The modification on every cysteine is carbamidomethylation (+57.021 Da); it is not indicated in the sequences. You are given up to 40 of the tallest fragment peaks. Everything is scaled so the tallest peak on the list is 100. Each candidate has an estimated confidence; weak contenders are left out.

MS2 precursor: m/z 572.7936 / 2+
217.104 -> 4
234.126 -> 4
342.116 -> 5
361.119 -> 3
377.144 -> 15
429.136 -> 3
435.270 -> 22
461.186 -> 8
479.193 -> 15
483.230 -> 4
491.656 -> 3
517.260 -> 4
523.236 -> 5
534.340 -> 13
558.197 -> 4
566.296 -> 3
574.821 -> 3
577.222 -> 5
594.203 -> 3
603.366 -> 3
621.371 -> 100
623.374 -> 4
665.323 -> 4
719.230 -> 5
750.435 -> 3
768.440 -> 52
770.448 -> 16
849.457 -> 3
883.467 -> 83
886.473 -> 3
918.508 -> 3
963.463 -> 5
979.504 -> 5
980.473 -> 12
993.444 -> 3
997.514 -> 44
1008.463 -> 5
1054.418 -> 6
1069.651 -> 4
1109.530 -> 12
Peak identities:
- 435.270: y3
- 534.340: y4
- 621.371: y5
- 768.440: y6
- 883.467: y7
- 997.514: y8
- 377.144: b3
- 603.366: y5-18
- 750.435: y6-18
- 979.504: y8-18
- 234.126: a2
What it could be:
#1 FNDFSVFIR - 99%
Theoretical neutral mass: 1143.5713 Da
Bond coverage: 6 of 8
From protein: Acyltransferase 3 domain-containing protein (Fjoh_1350, A5FK91)
Species: Flavobacterium johnsoniae
Measured neutral mass: 1143.573 Da
Order taken from the database: F7-R9

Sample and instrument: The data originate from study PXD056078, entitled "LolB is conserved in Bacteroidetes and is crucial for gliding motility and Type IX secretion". organism=Flavobacterium johnsoniae. Proteolytic enzyme: trypsin. Instrument of acquisition: timsTOF Pro.